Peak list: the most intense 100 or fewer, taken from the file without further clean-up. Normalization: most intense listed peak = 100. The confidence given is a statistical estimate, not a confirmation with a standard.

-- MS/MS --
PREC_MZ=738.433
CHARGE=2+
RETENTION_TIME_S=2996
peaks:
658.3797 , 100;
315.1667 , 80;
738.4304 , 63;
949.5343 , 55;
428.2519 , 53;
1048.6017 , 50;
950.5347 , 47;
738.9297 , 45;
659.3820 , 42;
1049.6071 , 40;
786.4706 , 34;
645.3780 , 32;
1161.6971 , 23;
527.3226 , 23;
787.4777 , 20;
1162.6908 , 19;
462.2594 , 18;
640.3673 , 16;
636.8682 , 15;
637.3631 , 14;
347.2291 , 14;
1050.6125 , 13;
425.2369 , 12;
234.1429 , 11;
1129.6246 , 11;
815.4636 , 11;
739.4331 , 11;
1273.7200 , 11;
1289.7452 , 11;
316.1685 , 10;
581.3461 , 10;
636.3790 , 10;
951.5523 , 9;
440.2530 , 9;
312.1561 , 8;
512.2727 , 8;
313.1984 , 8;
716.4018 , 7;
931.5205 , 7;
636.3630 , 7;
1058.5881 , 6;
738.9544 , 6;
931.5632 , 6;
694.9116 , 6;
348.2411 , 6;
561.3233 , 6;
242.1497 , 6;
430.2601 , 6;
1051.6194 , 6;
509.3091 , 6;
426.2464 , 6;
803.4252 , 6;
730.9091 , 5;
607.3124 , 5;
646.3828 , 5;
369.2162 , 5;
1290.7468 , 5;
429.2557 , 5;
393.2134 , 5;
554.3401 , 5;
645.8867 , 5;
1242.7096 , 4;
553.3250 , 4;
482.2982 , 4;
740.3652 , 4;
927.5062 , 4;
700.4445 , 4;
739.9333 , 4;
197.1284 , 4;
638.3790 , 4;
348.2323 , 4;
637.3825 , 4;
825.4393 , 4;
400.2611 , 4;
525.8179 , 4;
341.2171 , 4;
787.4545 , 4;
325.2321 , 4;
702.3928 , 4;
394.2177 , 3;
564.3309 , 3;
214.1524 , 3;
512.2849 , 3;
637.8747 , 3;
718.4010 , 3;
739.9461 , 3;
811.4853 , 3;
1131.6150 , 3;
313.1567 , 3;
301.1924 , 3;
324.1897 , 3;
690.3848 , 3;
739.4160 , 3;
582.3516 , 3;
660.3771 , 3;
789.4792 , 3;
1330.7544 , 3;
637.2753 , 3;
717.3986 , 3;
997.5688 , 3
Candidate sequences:
1. SVQIVYKPVDLSK | 99%
Modifications: none | Bonds covered: 11 of 12 | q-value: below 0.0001 | Source protein: Microtubule-associated protein tau (MAPT, P10636) | Neutral mass: 1474.851 Da
Explained peaks: y2 234.1429 | y3 347.2291 | y4 462.2594 | y5 561.3233 | y6 658.3797 | y7 786.4706 | y8 949.5343 | y9 1048.6017 | y10 1161.6971 | y10(2+) 581.3461 | y11 1289.7452 | y11(2+) 645.3780 | y12(2+) 694.9116 | b3 315.1667 | b4 428.2519 | b5 527.3226 | b6 690.3848 | b10 1129.6246 | b11 1242.7096 | y6-18 640.3673 | y8-18 931.5205 | y11-18(2+) 636.3790 | y11-17(2+) 636.8682 | b5-18 509.3091 | b9-17 997.5688 | p(2+) 738.4304 | int PV 197.1284 | int QI 242.1497 | int PVD 312.1561 | int VQI 341.2171 | int PVDL 425.2369 | int KPVD 440.2530 | int PVDLS 512.2727 | int PVD+i 313.1567 | b3+i 316.1685 | y3+i 348.2323 | b4+i 429.2557 | y6+i 659.3820 | p(2+)+i 738.9297 | p(2+)+2i 739.4331 | p(2+)+3i 739.9333 | y7+i 787.4777 | y8+i 950.5347 | y9+i 1049.6071 | y9+2i 1050.6125 | y9+3i 1051.6194 | y10+i 1162.6908 | y11+i 1290.7468

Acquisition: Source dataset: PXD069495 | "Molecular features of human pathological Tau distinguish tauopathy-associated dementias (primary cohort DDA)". Sample organism: Homo sapiens. Conditions of this sample: material: cerebral cortex; clinical group: Alzheimer disease; extract: sarkosyl-insoluble fraction. Proteolytic enzyme: trypsin. The mass spectrometer used for acquisition was timsTOF Pro.